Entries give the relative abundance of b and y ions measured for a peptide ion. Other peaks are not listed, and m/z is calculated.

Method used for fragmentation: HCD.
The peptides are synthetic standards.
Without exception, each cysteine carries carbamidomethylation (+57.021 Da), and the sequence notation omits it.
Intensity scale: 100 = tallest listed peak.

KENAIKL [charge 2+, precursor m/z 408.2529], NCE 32
mz:132.102, rel:100, label:y1
mz:258.145, rel:17, label:b2
mz:260.197, rel:92, label:y2
mz:372.188, rel:12, label:b3
mz:443.225, rel:46, label:b4
mz:556.309, rel:75, label:b5
mz:558.361, rel:12, label:y5
mz:684.404, rel:17, label:b6
mz:687.404, rel:42, label:y6

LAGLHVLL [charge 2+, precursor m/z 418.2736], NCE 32
mz:132.102, rel:47, label:y1
mz:185.128, rel:55, label:b2
mz:245.186, rel:24, label:y2
mz:246.650, rel:22, label:b5++
mz:296.184, rel:19, label:b6++
mz:481.313, rel:29, label:y4
mz:492.293, rel:66, label:b5
mz:591.361, rel:100, label:b6
mz:651.419, rel:38, label:y6
mz:704.445, rel:15, label:b7
mz:722.456, rel:48, label:y7

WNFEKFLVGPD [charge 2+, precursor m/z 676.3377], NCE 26
mz:231.098, rel:67, label:y2
mz:288.119, rel:100, label:y3
mz:301.130, rel:27, label:b2
mz:387.187, rel:9, label:y4
mz:775.435, rel:8, label:y7
mz:852.404, rel:11, label:b6
mz:904.477, rel:23, label:y8
mz:965.488, rel:18, label:b7
mz:1051.546, rel:57, label:y9
mz:1064.556, rel:54, label:b8
mz:1121.578, rel:18, label:b9
mz:1165.589, rel:20, label:y10

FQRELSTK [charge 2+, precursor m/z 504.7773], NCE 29
mz:147.113, rel:100, label:y1
mz:248.160, rel:61, label:y2
mz:276.134, rel:14, label:b2
mz:335.193, rel:38, label:y3
mz:337.685, rel:5, label:b5++
mz:381.201, rel:3, label:b6++
mz:431.243, rel:22, label:y7++
mz:432.235, rel:14, label:b3
mz:448.277, rel:25, label:y4
mz:561.278, rel:37, label:b4
mz:577.319, rel:9, label:y5
mz:674.362, rel:65, label:b5
mz:733.420, rel:36, label:y6
mz:761.394, rel:87, label:b6
mz:861.479, rel:10, label:y7
mz:862.442, rel:91, label:b7

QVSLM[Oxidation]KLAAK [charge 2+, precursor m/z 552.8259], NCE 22
mz:147.113, rel:22, label:y1
mz:218.150, rel:15, label:y2
mz:228.134, rel:59, label:b2
mz:289.187, rel:10, label:y3
mz:315.166, rel:4, label:b3
mz:402.271, rel:5, label:y4
mz:439.262, rel:22, label:y8++
mz:479.773, rel:10, label:b9++
mz:488.797, rel:13, label:y9++
mz:530.366, rel:6, label:y5
mz:677.401, rel:11, label:y6
mz:790.486, rel:9, label:y7
mz:816.465, rel:6, label:b7
mz:877.518, rel:100, label:y8
mz:887.502, rel:9, label:b8
mz:958.539, rel:12, label:b9

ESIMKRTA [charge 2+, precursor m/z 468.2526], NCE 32
mz:191.103, rel:2, label:y2
mz:217.082, rel:10, label:b2
mz:303.673, rel:15, label:y5++
mz:330.166, rel:2, label:b3
mz:347.204, rel:22, label:y3
mz:360.215, rel:16, label:y6++
mz:373.205, rel:3, label:b6++
mz:403.731, rel:20, label:y7++
mz:423.729, rel:16, label:b7++
mz:475.299, rel:51, label:y4
mz:589.301, rel:5, label:b5
mz:606.339, rel:100, label:y5
mz:719.423, rel:26, label:y6
mz:806.455, rel:9, label:y7

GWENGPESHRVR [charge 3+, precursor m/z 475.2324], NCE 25
mz:244.108, rel:29, label:b2
mz:327.693, rel:1, label:y5++
mz:373.151, rel:2, label:b3
mz:440.741, rel:4, label:y7++
mz:469.252, rel:15, label:y8++
mz:526.273, rel:44, label:y9++
mz:590.794, rel:100, label:y10++

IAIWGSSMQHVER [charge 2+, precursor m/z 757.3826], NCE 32
mz:175.119, rel:10, label:y1
mz:185.128, rel:40, label:b2
mz:298.213, rel:14, label:b3
mz:304.162, rel:7, label:y2
mz:403.230, rel:7, label:y3
mz:443.714, rel:2, label:y7++
mz:484.292, rel:5, label:b4
mz:487.230, rel:3, label:y8++
mz:515.740, rel:11, label:y9++
mz:540.289, rel:11, label:y4
mz:541.313, rel:4, label:b5
mz:608.780, rel:39, label:y10++
mz:665.322, rel:11, label:y11++
mz:668.347, rel:10, label:y5
mz:700.841, rel:5, label:y12++
mz:799.388, rel:10, label:y6
mz:886.420, rel:16, label:y7
mz:973.452, rel:23, label:y8
mz:1030.474, rel:100, label:y9
mz:1216.553, rel:69, label:y10
mz:1329.637, rel:9, label:y11
mz:1400.674, rel:2, label:y12

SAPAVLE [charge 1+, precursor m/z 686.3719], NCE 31
mz:148.060, rel:5, label:y1
mz:159.076, rel:5, label:b2
mz:256.129, rel:27, label:b3
mz:261.145, rel:17, label:y2
mz:327.166, rel:100, label:b4
mz:360.213, rel:12, label:y3
mz:426.235, rel:61, label:b5
mz:431.250, rel:3, label:y4
mz:528.303, rel:90, label:y5
mz:539.319, rel:8, label:b6

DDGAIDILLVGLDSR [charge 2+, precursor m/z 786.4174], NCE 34
mz:175.119, rel:25, label:y1
mz:231.061, rel:26, label:b2
mz:262.151, rel:83, label:y2
mz:288.083, rel:100, label:b3
mz:359.120, rel:67, label:b4
mz:377.178, rel:8, label:y3
mz:472.204, rel:14, label:b5
mz:490.262, rel:6, label:y4
mz:547.283, rel:57, label:y5
mz:587.231, rel:18, label:b6
mz:646.352, rel:42, label:y6
mz:700.315, rel:11, label:b7
mz:759.436, rel:54, label:y7
mz:813.399, rel:6, label:b8
mz:872.520, rel:61, label:y8
mz:985.604, rel:28, label:y9
mz:1100.631, rel:67, label:y10
mz:1213.715, rel:24, label:y11
mz:1341.774, rel:1, label:y13